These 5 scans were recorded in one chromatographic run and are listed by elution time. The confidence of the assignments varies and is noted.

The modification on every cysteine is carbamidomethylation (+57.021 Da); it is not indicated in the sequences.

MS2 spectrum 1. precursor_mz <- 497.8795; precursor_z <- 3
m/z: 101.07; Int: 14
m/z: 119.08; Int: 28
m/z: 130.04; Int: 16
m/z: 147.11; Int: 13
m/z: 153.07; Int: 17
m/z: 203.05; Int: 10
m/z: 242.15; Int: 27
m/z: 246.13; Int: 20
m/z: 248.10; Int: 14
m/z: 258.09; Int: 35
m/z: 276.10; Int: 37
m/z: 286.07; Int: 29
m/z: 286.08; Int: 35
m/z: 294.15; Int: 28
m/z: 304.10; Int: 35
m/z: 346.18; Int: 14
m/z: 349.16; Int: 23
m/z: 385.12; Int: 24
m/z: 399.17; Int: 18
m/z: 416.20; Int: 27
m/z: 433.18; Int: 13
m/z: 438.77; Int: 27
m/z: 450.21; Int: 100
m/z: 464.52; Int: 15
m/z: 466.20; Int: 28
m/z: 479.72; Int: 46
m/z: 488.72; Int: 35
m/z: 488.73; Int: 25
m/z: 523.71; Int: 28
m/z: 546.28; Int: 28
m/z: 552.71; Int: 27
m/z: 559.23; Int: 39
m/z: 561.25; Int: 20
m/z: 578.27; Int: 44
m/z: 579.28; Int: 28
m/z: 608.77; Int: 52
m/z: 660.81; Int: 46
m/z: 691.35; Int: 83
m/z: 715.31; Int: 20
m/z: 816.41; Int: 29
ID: no peptide assigned
Precursor neutral mass: 1490.617 Da

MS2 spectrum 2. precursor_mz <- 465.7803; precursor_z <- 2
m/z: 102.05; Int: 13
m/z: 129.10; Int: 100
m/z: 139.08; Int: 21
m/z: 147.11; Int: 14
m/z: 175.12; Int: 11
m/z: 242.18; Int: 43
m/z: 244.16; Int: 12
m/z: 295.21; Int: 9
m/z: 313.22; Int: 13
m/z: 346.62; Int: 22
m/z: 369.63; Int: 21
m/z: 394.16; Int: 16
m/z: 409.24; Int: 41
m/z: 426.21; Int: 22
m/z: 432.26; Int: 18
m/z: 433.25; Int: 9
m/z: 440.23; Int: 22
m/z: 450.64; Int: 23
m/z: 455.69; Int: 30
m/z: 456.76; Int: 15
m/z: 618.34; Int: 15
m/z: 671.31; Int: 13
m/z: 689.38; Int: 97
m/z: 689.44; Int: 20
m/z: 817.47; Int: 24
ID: no confident match
Precursor neutral mass: 929.546 Da

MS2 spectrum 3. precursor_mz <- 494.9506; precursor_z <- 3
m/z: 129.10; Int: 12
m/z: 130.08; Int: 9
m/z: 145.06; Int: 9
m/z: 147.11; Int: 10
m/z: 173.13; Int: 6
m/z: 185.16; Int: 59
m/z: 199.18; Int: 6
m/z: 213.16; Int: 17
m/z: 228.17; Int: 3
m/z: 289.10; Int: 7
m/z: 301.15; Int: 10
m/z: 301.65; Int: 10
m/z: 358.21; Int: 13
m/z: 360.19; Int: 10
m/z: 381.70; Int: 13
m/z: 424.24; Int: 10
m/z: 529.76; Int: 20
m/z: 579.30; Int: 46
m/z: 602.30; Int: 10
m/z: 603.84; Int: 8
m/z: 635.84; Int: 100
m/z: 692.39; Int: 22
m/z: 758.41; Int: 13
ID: VLLVDGKGVPM[Oxidation]PNK
Probability: 0.90
Chemical formula: C66H115N17O19S | Mass error: +1.6 ppm | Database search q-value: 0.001 | Protein: Alpha-2-macroglobulin (A2M, Q7SIH1) | Protein positions: 369-382 | Precursor neutral mass: 1481.830 Da
Ion assignments:
m/z: 129.10; Int: 12 "y1-H2O"
m/z: 130.08; Int: 9 "y1-NH3"
m/z: 145.06; Int: 9 "none"
m/z: 147.11; Int: 10 "none"
m/z: 173.13; Int: 6 "none"
m/z: 185.16; Int: 59 "a2"
m/z: 199.18; Int: 6 "none"
m/z: 213.16; Int: 17 "b2"
m/z: 228.17; Int: 3 "none"
m/z: 289.10; Int: 7 "none"
m/z: 301.15; Int: 10 "none"
m/z: 301.65; Int: 10 "y5 2+"
m/z: 358.21; Int: 13 "y3"
m/z: 360.19; Int: 10 "none"
m/z: 381.70; Int: 13 "none"
m/z: 424.24; Int: 10 "none"
m/z: 529.76; Int: 20 "y10 2+"
m/z: 579.30; Int: 46 "y11 2+"
m/z: 602.30; Int: 10 "y5"
m/z: 603.84; Int: 8 "y12-CH4SO 2+"
m/z: 635.84; Int: 100 "y12 2+"
m/z: 692.39; Int: 22 "y13 2+"
m/z: 758.41; Int: 13 "none"

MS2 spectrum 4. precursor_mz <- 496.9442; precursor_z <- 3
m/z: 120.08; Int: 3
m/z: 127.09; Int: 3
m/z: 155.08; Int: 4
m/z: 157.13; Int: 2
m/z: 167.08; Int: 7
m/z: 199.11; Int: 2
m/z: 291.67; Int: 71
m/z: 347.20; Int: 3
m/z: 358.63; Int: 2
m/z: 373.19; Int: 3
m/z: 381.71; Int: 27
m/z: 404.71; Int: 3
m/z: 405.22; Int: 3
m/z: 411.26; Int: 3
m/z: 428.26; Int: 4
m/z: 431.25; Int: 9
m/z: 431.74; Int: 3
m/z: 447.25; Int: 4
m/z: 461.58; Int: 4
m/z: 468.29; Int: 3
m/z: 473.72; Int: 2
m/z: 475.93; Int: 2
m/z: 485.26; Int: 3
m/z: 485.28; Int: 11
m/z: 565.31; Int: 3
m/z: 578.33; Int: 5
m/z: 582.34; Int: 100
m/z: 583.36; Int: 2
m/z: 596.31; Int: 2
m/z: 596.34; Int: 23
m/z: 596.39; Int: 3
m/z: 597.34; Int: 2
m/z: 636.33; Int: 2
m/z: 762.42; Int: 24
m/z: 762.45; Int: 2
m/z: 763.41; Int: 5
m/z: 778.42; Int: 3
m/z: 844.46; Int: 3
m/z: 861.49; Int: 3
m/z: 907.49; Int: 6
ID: no confident match
Precursor neutral mass: 1487.811 Da

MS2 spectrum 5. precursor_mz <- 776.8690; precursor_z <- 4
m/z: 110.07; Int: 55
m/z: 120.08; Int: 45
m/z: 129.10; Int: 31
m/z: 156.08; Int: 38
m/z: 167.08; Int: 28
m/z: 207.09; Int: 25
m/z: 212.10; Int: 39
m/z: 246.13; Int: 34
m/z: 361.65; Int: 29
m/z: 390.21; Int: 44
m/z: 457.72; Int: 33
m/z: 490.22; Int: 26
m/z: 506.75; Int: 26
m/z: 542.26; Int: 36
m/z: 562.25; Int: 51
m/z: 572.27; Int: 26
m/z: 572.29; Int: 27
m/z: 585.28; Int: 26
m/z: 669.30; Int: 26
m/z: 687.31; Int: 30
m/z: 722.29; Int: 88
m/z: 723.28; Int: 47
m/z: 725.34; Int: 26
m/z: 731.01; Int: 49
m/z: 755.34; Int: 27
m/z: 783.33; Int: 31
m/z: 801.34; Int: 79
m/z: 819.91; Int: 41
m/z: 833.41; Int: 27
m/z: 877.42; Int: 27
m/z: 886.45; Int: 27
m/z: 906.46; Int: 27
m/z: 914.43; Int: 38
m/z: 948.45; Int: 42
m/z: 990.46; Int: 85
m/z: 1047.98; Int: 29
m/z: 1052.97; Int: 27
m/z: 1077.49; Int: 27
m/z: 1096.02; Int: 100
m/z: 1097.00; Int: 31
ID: HSTVFDNLPNPEDRKNYELLCGDNTR
Probability: 0.90
Chemical formula: C131H202N40O46S | Mass error: +1.7 ppm | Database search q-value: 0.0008 | Protein: Serotransferrin (TF, Q29443) | Protein positions: 230-255 | Precursor neutral mass: 3103.447 Da
Ion assignments:
m/z: 110.07; Int: 55 "immonium H"
m/z: 120.08; Int: 45 "immonium F"
m/z: 129.10; Int: 31 "none"
m/z: 156.08; Int: 38 "none"
m/z: 167.08; Int: 28 "none"
m/z: 207.09; Int: 25 "b2-H2O"
m/z: 212.10; Int: 39 "internal PN"
m/z: 246.13; Int: 34 "none"
m/z: 361.65; Int: 29 "y6 2+"
m/z: 390.21; Int: 44 "y3"
m/z: 457.72; Int: 33 "b8 2+"
m/z: 490.22; Int: 26 "none"
m/z: 506.75; Int: 26 "none"
m/z: 542.26; Int: 36 "none"
m/z: 562.25; Int: 51 "y5"
m/z: 572.27; Int: 26 "none"
m/z: 572.29; Int: 27 "b5"
m/z: 585.28; Int: 26 "y14 3+"
m/z: 669.30; Int: 26 "b6-H2O"
m/z: 687.31; Int: 30 "b6"
m/z: 722.29; Int: 88 "y6"
m/z: 723.28; Int: 47 "none"
m/z: 725.34; Int: 26 "none"
m/z: 731.01; Int: 49 "y18 3+"
m/z: 755.34; Int: 27 "none"
m/z: 783.33; Int: 31 "b7-H2O"
m/z: 801.34; Int: 79 "b7"
m/z: 819.91; Int: 41 "y13 2+"
m/z: 833.41; Int: 27 "none"
m/z: 877.42; Int: 27 "y14 2+"
m/z: 886.45; Int: 27 "none"
m/z: 906.46; Int: 27 "none"
m/z: 914.43; Int: 38 "b8"
m/z: 948.45; Int: 42 "y8"
m/z: 990.46; Int: 85 "y16 2+"
m/z: 1047.98; Int: 29 "none"
m/z: 1052.97; Int: 27 "none"
m/z: 1077.49; Int: 27 "y9"
m/z: 1096.02; Int: 100 "y18 2+"
m/z: 1097.00; Int: 31 "none"

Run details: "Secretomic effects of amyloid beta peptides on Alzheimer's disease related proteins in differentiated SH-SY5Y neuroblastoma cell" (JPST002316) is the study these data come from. In terms of species, the sample is from Homo sapiens. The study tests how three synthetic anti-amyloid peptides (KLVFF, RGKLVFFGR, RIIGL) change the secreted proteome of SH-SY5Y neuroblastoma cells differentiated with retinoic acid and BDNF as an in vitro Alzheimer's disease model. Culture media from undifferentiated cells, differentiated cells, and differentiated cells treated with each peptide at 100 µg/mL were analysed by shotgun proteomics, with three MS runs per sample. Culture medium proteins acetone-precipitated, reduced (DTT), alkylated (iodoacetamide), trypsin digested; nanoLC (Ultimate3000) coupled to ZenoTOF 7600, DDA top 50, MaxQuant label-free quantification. Recorded for this sample: strain: SH-SY5Y; material: culture medium (secretome); treatment: none; medium: DMEM with 10% FBS; method: nanoLC ZenoTOF 7600 DDA. Proteolysis: trypsin.